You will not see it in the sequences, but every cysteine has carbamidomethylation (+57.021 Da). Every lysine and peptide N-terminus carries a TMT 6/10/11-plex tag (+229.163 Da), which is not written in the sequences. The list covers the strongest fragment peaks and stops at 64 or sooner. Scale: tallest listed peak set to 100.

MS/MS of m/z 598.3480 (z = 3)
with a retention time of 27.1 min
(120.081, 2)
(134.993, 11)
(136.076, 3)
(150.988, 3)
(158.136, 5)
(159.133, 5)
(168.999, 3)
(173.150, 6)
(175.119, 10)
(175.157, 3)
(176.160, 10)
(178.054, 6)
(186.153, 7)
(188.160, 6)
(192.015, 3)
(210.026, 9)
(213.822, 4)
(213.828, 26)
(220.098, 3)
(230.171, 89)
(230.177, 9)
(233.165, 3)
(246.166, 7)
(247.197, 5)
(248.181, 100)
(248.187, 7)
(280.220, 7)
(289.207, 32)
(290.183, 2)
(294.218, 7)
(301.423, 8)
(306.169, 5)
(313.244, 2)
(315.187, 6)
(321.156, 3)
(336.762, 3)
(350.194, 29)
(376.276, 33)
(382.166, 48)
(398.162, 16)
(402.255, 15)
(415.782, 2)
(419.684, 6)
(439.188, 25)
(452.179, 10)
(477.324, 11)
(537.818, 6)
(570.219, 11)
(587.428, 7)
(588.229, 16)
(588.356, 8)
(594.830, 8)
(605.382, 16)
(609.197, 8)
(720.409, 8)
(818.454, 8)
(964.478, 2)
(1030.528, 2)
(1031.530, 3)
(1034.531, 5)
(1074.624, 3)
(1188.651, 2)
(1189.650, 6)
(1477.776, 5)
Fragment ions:
m/z 230.171: intact tag
m/z 376.276: y1
m/z 605.382: y3
m/z 477.324: y2
m/z 594.830: b6++
m/z 720.409: y4
m/z 588.356: y3-NH3
m/z 587.428: b1
m/z 294.218: b1++
m/z 1188.651: b6
m/z 964.478: y6
Suggested sequence: KLEEDDQTK [fairly confident, 90%]
Mods: only the fixed ones
Protein match: YEATS domain-containing protein 4 (Yeats4, Q9CR11)
Neutral mass: 1792.022 Da
Order not shown by the fragments: L2-E3, E4-D5

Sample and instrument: Sample organism: Mus musculus. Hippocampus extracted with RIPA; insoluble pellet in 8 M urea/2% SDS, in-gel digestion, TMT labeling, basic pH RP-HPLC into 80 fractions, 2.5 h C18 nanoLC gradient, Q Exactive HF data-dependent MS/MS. Sample details: run type: fraction series; material: hippocampus; time: 12 months of age; extract: RIPA-insoluble fraction (8 M urea, 2% SDS); tmt mix: wild type and N40K transgenic; fraction: 35. Enzymatic digestion was performed using trypsin. Fragmentation by HCD; spectra measured on Q Exactive HF.